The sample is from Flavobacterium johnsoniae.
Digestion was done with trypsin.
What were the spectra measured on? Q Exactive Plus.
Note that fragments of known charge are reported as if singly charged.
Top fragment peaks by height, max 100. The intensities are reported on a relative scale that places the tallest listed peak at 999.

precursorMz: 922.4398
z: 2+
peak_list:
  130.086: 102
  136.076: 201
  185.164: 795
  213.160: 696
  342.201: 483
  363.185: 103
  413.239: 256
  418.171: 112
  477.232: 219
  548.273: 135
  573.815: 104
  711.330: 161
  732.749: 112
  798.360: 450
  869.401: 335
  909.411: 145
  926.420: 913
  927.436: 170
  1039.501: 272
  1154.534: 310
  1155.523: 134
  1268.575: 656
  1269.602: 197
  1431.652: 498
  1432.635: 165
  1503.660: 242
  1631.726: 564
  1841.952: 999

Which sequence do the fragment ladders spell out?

The precursor at m/z 922.4398, charge 2+, has a neutral mass of 1842.865 Da.

We read the y series from the C-terminus, starting from water plus a proton (19.018):
y? 363.185: +344.167 = an unread stretch
y? 477.232: +114.047 = N
y? 548.273: +71.041 = A
y? 711.330: +163.057 = Y
y? 798.360: +87.030 = S
y? 869.401: +71.041 = A
y? 926.420: +57.019 = G
y? 1039.501: +113.081 = L/I
y? 1154.534: +115.033 = a gap consistent with D
y? 1268.575: +114.041 = N
y? 1431.652: +163.077 = Y
y? 1631.726: +200.074 = possibly A + E, or C + P
Difference between MH+ and the last y ion: 212.15 = possibly L/I + V

Beginning at a proton (1.007), read the b ions from the N-terminus:
b2 213.160: +212.153 = possibly L/I + V
b3 342.201: +129.041 = E
b4 413.239: +71.038 = A

Together the steps give [212.153 Da]EAYN[115.033 Da]LGASYAN[344.167 Da], with each open stretch written as its mass. L is written for L/I.

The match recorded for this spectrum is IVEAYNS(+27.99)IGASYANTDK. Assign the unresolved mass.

Gap 212.153 -> IV (212.152)
Gap 115.033 -> S(+27.99) (115.027)
Gap 344.167 -> TDK (344.170)
Whole peptide: calculated 1842.864 Da, measured 1842.865.

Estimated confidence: 90%
Fragment annotation: y3 at 363.185, y4 at 477.232, y5 at 548.273, y6 at 711.330, y7 at 798.360, y8 at 869.401, y9 at 926.420, y10 at 1039.501, y11 at 1154.534, y12 at 1268.575, y13 at 1431.652, y15 at 1631.726, b2 at 213.160, b3 at 342.201, b4 at 413.239, y1-NH3 at 130.086, a2 at 185.164, immonium Y at 136.076